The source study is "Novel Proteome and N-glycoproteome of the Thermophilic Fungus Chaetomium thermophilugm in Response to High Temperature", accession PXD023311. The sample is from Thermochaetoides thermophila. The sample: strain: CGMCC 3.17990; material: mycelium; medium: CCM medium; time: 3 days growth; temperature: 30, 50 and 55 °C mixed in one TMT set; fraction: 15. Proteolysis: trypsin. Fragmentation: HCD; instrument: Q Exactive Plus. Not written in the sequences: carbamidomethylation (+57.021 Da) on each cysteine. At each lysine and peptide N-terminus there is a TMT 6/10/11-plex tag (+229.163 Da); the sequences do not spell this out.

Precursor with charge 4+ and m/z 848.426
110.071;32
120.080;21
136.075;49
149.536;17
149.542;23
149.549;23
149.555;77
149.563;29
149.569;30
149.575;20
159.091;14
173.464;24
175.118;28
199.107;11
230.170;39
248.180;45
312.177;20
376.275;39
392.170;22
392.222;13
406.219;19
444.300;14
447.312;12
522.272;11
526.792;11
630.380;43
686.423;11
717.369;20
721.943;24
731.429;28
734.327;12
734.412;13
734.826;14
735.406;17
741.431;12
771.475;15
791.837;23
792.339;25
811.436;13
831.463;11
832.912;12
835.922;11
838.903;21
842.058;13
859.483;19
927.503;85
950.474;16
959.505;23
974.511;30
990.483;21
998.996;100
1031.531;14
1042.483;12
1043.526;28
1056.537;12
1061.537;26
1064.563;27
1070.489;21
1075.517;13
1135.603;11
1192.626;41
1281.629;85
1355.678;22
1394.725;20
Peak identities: 175.118 y1, 312.177 y2, 717.369 y5, 927.503 y7, 1064.563 y8, 1135.603 y9, 1192.626 y10, 1355.678 y11, 950.474 y16²⁺, 998.996 y17²⁺, 444.300 b2, 630.380 b3, 731.429 b4, 859.483 b5, 974.511 b6, 1061.537 b7, 1281.629 b9, 1394.725 b10, 990.483 y17-NH3²⁺, 1075.517 y19-NH3²⁺, 1043.526 b7-H2O, 199.107 internal-PT, 110.071 imm(H), 136.075 imm(Y), 159.091 imm(W), 230.170 cleaved tag
Candidates, best first:
1. TLWTQDSYGIPTESNLYGAHPIYLEHR	0.99
Bonds covered: 17 of 26
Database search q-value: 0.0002
From protein: Probable alpha/beta-glucosidase agdC (CTHT_0050770, G0SD45)
Species: Chaetomium thermophilum
Stretches of unproven order: T1-L2, Y8-G9, T12-L16, P21-I22, Y23-E25